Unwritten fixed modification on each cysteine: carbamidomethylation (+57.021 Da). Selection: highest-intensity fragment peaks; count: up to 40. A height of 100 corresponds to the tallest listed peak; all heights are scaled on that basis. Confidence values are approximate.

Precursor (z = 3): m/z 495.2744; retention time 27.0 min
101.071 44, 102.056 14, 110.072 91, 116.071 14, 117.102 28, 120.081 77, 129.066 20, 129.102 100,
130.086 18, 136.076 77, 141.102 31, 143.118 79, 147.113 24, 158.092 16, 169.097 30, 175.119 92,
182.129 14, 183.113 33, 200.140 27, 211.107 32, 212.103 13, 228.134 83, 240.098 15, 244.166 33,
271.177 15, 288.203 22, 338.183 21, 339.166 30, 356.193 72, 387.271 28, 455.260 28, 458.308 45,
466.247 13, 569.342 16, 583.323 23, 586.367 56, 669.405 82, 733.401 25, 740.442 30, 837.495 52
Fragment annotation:
m/z 175.12: y(1) +R
m/z 288.20: y(2) +I
m/z 387.27: y(3) +V
m/z 458.31: y(4) +A
m/z 586.37: y(5) +Q
m/z 733.40: y(6) +M[Oxidation]
m/z 228.13: b(2) +VQ
m/z 356.19: b(3) +Q
m/z 455.26: b(4) +V
m/z 583.32: b(5) +Q
m/z 158.09: y(1)-NH3
m/z 271.18: y(2)-NH3
m/z 569.34: y(5)-NH3
m/z 669.41: y(6)-CH4SO
m/z 740.44: y(7)-CH4SO
m/z 837.50: y(8)-CH4SO
m/z 211.11: b(2)-NH3
m/z 338.18: b(3)-H2O
m/z 339.17: b(3)-NH3
m/z 200.14: a(2)
m/z 141.10: internal PA-CO
m/z 169.10: internal PA
m/z 101.07: immonium Q
Peptide: VQQVQPAM[Oxidation]QAVIR, probability 0.99
Monoisotopic mass: 1482.7977 Da
Error: +2.5 ppm
Matched intensity: 58%
Bonds covered: 10 of 12
Protein's organism: Homo sapiens
Measured neutral mass: 1482.801 Da
Order taken from the database: V1-Q2, P6-A7

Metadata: Sample source (organism): Homo sapiens. Recorded for this sample: strain: HUVEC (primary human umbilical vein endothelial cells); material: endothelial cells; treatment: interleukin 1-beta; extract: cytoplasmic fraction; method: Q Exactive, data-dependent acquisition, label-free. Digestion enzyme: trypsin. Frag. method: HCD.